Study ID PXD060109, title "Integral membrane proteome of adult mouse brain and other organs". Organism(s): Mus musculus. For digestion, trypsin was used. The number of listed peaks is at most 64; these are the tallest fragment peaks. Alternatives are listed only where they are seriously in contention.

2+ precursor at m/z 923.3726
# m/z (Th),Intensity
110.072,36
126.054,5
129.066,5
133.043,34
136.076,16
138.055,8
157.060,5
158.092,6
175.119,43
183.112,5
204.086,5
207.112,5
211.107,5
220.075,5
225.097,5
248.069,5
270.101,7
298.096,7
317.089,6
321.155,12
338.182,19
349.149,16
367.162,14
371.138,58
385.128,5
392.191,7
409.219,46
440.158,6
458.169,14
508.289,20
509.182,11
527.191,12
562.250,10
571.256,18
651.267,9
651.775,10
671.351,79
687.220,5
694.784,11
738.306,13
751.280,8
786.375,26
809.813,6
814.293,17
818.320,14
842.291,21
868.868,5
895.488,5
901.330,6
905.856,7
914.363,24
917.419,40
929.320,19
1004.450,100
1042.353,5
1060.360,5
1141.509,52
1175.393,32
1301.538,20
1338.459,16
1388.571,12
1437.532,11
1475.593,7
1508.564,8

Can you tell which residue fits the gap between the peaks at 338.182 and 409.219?
gap=71.037; residue=alanine (A); residue mass=71.037

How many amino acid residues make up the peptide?
Residues: 15.

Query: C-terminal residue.
Arginine (R).

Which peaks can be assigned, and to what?
- y1, 175.119
- y2, 338.182
- y3, 409.219
- y4, 508.289
- y5, 671.351
- y6, 786.375
- y7, 917.419
- y8, 1004.450
- y9, 1141.509
- y9++, 571.256
- y10, 1301.538
- y10++, 651.267
- y11, 1388.571
- y11++, 694.784
- y12, 1475.593
- y12++, 738.306
- y13++, 818.320
- b2, 211.107
- b3, 371.138
- b4, 458.169
- b7, 842.291
- b8, 929.320
- b9, 1060.360
- b10, 1175.393
- b11, 1338.459
- b12, 1437.532
- b13, 1508.564
- y1-NH3, 158.092
- y2-NH3, 321.155
- y3-NH3, 392.191
- y9-H2O++, 562.250
- y13-NH3++, 809.813
- b4-H2O, 440.158
- b5-H2O, 527.191
- b6-H2O, 687.220
- b9-H2O, 1042.353
- a2, 183.112
- a7, 814.293
- a8, 901.330
- precursor-H2O++, 914.363
- int(C(+57.02)S-CO), 220.075
- int(HS), 225.097
- int(C(+57.02)S), 248.069
- int(C(+57.02)H-CO), 270.101
- int(C(+57.02)H), 298.096
- int(SC(+57.02)H), 385.128
- imm H, 110.072
- imm C(cam), 133.043
- imm Y, 136.076

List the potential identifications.
(-17.03)-QVC(+57.02)SSC(+57.02)HSMDYVAYR 99%

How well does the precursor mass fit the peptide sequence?
The calculated m/z comes out at 923.3713, for an error of +1.4 ppm.

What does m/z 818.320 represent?
You are looking at y13++ at m/z 818.320, which corresponds to the last 13 residues (CSSCHSMDYVAYR), charge 2+.

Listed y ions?
y1, y2, y3, y4, y5, y6, y7, y8, y9, y10, y11, y12 and y13.

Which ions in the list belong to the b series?
b2, b3, b4, b7, b8, b9, b10, b11, b12 and b13.